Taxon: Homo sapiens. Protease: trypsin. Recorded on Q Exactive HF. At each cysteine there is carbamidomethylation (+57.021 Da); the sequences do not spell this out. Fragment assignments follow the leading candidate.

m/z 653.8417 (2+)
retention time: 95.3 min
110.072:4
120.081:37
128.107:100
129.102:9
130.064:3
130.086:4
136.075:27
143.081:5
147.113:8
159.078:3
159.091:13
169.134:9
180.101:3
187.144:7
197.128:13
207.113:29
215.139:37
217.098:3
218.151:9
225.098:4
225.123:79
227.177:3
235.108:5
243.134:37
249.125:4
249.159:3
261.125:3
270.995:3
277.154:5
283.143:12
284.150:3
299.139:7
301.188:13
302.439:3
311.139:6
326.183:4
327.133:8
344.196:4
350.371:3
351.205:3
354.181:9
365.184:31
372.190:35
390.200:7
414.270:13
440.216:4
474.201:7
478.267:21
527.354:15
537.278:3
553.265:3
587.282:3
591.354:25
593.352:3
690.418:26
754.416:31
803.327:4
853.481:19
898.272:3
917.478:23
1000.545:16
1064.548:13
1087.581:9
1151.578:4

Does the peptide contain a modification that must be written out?
Yes, it bears acetylation on the N-terminus and oxidation on M8.

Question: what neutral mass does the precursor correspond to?
Result 1305.669 Da; calc: (m/z − 1.00728) × 2.

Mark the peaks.
y1 +K: 147.113
y2 +A: 218.151
y3 +M(+15.99): 365.184
y4 +I: 478.267
y5 +L: 591.354
y6 +Y: 754.416
y7 +Y: 917.478
y8 +F: 1064.548
y9 +S: 1151.578
b2 +(+42.01)-LS: 243.134
b3 +F: 390.200
b4 +Y: 553.265
y1-H2O: 129.102
y1-NH3: 130.086
y3-CH4SO: 301.188
y4-CH4SO: 414.270
y5-CH4SO: 527.354
y6-CH4SO: 690.418
y7-CH4SO: 853.481
y8-CH4SO: 1000.545
y9-CH4SO: 1087.581
b2-H2O: 225.123
b3-H2O: 372.190
a1: 128.107
a2: 215.139
SF-CO internal: 207.113
SF-H2O internal: 217.098
LI internal: 227.177
SF internal: 235.108
YL-CO internal: 249.159
IM(+15.99) internal: 261.125
YL internal: 277.154
FY-CO internal: 283.143
YY-CO internal: 299.139
FY internal: 311.139
YY internal: 327.133
YYL internal: 440.216
FYY internal: 474.201
YLIM(+15.99) internal: 537.278
FYYL internal: 587.282
immonium F: 120.081
immonium Y: 136.075

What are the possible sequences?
{"(+42.01)-LSFYYLIM(+15.99)AK": 0.85}

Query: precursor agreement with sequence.
The theoretical m/z is 653.8412, which gives an error of +0.7 ppm.